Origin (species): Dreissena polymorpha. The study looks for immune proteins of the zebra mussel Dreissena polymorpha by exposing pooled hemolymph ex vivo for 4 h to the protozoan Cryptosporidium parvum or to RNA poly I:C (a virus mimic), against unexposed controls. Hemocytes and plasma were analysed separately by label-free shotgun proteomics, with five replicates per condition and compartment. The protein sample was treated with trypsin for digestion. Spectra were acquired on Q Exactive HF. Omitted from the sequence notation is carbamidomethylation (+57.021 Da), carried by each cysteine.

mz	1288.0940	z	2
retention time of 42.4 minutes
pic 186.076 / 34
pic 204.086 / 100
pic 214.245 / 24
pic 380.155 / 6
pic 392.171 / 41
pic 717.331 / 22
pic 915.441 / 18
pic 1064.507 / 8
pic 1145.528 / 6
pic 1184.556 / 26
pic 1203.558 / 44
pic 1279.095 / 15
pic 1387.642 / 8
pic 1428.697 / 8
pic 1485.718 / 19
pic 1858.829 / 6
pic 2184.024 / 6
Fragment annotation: 1203.558 = y10, 392.171 = y3, 717.331 = y6, 1485.718 = y13, 915.441 = y16 2+, 1279.095 = precursor-H2O 2+, 1428.697 = y12, 1858.829 = b17, 1145.528 = y20 2+, 2184.024 = b20
Rank 1: SVVCQGDGTWGPKPTCKPLDCGR
ID confidence: probable
PTMs: only the fixed ones
Formula: C107H171N33O35S3
Precursor error: -1.7 ppm
Backbone bonds with an ion: 7 of 22
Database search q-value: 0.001
Precursor neutral mass: 2574.173 Da
Specificity: one end was not made by the enzyme